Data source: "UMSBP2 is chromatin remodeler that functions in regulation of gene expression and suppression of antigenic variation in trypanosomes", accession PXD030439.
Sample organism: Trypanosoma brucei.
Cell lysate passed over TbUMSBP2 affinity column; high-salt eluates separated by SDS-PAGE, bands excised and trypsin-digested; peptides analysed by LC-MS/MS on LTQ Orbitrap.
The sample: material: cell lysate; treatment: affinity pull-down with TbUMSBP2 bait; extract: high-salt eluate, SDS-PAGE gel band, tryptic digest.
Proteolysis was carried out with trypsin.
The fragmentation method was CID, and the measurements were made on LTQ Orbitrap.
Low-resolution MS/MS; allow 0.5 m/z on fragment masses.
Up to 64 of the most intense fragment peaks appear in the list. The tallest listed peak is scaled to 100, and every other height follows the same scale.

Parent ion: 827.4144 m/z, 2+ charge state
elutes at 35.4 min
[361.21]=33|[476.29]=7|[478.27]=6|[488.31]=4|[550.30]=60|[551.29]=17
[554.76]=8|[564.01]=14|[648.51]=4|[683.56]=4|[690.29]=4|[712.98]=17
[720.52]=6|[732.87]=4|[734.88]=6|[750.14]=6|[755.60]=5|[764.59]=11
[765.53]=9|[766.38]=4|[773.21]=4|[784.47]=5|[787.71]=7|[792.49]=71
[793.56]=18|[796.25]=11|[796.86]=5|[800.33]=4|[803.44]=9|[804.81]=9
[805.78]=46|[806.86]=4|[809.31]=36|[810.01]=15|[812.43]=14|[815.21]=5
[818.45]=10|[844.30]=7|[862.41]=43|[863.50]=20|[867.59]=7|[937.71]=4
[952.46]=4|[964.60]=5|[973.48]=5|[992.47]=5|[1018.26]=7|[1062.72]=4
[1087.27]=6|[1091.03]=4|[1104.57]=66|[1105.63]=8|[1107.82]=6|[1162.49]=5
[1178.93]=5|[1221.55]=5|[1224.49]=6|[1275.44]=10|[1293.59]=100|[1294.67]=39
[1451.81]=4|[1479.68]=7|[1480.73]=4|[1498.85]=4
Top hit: SVLIDLEPGTMDSVR + a sodium ion in place of a proton (+21.982 Da) (site open)
ID confidence: 40%
Other possibilities: none close
Peak assignments: [(361.21, "y3+"), (476.29, "y4+"), (550.30, "b5+"), (551.29, "b5+ isotope"), (690.29, "y6-H2O+"), (792.49, "b7+"), (793.56, "b7+ isotope"), (818.45, "prec-H2O++"), (862.41, "y8+"), (863.50, "y8+ isotope"), (973.48, "y9-H2O+"), (1104.57, "y10+"), (1105.63, "y10+ isotope"), (1224.49, "y11-NH3+"), (1293.59, "b12+"), (1294.67, "b12+ isotope"), (1451.81, "a14+"), (1479.68, "b14+"), (1480.73, "b14+ isotope")]